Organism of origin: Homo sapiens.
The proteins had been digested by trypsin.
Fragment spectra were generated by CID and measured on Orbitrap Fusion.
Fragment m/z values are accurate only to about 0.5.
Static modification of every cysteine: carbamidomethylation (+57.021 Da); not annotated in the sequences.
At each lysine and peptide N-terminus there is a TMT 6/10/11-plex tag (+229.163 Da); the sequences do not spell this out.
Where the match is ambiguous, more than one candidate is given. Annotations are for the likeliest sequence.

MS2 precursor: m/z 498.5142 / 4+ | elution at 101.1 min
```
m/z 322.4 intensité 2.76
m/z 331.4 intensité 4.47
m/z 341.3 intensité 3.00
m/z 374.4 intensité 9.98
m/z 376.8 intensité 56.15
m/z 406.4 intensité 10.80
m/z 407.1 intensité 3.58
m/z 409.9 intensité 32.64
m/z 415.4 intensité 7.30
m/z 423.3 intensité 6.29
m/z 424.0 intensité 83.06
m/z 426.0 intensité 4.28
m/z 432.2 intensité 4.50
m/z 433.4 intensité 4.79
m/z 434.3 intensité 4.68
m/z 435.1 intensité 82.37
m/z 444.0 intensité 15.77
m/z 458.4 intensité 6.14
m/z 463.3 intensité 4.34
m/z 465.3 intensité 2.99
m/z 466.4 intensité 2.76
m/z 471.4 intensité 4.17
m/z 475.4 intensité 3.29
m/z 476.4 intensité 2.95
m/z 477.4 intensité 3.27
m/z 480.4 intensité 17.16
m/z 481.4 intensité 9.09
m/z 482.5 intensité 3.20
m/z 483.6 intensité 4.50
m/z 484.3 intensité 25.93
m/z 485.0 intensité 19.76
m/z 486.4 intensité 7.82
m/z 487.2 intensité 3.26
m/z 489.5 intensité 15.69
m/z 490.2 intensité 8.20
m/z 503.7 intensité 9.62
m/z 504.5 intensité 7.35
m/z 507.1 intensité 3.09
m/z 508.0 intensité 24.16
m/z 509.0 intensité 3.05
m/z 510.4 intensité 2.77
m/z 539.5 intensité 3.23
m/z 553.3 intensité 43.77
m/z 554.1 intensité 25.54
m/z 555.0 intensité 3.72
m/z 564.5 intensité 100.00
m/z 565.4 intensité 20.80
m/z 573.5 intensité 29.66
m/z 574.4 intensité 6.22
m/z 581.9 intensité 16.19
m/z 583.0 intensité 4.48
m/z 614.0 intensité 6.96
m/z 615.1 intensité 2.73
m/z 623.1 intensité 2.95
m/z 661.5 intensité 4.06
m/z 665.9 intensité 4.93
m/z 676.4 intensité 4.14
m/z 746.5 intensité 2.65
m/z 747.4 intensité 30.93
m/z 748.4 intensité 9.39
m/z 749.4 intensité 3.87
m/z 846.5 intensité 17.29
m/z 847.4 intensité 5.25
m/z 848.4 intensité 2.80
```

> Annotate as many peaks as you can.
564.5: y3
424.0: b6^2+
553.3: b8^2+
747.4: b5
573.5: y9^2+
484.3: y8-H2O^2+
565.4: y3 isotope
846.5: b6
581.9: b9^2+
444.0: y7^2+
374.4: b5^2+
503.7: b7^2+
748.4: b5 isotope
847.4: b6 isotope
432.2: b2
463.3: y2
676.4: b4
661.5: y4

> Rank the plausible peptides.
MADEAVCVGPAPTSK 99%

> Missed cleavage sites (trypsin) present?
No, none.

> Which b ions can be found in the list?
b2, b4, b5, b6, b7, b8 and b9.

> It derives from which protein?
Propionyl-CoA carboxylase alpha chain, mitochondrial (PCCA, P05165), residues 105 to 119.